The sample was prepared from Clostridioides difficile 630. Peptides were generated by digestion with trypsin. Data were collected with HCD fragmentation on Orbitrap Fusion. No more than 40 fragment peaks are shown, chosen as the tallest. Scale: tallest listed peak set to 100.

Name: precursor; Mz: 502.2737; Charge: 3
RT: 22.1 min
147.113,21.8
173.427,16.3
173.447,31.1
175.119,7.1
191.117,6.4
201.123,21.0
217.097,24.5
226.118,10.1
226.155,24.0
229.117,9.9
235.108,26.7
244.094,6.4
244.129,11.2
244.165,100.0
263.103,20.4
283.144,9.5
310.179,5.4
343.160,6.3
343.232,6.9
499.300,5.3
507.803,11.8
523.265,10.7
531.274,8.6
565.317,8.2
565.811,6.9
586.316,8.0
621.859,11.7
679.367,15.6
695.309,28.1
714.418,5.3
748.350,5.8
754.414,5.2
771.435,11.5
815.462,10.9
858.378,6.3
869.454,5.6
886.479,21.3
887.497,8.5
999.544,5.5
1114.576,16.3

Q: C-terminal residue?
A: K, that is, lysine.

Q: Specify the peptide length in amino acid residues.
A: Residues: 13.

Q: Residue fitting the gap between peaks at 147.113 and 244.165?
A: Between the peaks lies a gap of 97.052, matching proline (P), for which the residue mass is 97.053.

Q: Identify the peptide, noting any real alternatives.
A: FDIDKATKNEVPK
Match confidence: 99%

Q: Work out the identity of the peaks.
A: 147.11 is y1 | 244.17 is y2 | 343.23 is y3 | 586.32 is y5 | 714.42 is y6 | 815.46 is y7 | 507.80 is y9 2+ | 565.32 is y10 2+ | 621.86 is y11 2+ | 679.37 is y12 2+ | 263.10 is b2 | 226.16 is y2-H2O | 235.11 is a2 | 201.12 is DI-CO internal | 229.12 is DI internal | 244.09 is NE internal | 244.13 is DK internal | 343.16 is NEV internal

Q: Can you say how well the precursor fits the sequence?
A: m/z calculated: 502.2717. Resulting error: +4.0 ppm.

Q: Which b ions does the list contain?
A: b2.

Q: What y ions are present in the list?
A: y1, y2, y3, y5, y6, y7, y9, y10, y11 and y12.

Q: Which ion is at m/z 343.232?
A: You are looking at y3 at m/z 343.232, which corresponds to the last 3 residues (VPK), charge 1+.